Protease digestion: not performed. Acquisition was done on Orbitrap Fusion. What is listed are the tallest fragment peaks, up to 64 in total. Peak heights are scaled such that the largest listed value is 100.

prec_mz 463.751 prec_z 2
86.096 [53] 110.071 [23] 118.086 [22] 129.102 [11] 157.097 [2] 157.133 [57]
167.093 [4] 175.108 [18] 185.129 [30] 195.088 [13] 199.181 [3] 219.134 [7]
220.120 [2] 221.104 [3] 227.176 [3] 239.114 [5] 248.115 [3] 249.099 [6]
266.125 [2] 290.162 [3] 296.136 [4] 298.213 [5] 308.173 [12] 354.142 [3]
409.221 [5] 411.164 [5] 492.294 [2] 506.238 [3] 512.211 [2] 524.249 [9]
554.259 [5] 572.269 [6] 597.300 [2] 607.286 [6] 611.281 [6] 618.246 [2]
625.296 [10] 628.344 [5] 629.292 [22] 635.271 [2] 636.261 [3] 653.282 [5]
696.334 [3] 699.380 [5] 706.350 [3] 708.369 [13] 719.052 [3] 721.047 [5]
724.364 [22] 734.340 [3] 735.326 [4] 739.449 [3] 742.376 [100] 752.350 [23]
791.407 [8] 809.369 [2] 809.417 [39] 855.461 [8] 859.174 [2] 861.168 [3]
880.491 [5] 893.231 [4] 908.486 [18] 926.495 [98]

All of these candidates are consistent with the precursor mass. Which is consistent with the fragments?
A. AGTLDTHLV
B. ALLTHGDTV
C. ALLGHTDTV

Result: C, ALLGHTDTV. Matched b and y ion counts: 4 for A, 9 for B and 11 for C.

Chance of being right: 99%
Ions assigned:
118.086 y1
219.134 y2
572.269 y5
629.292 y6
742.376 y7
855.461 y8
185.129 b2
298.213 b3
492.294 b5
708.369 b7
809.417 b8
554.259 y5-H2O
611.281 y6-H2O
724.364 y7-H2O
791.407 b8-H2O
157.133 a2
926.495 prec
167.093 GH-CO internal
195.088 GH internal
199.181 LL-CO internal
221.104 HT-H2O internal
227.176 LL internal
239.114 HT internal
296.136 GHT internal
308.173 LGH internal
354.142 HTD internal
409.221 LGHT internal
411.164 GHTD internal
86.096 imm(L/I)
110.071 imm(H)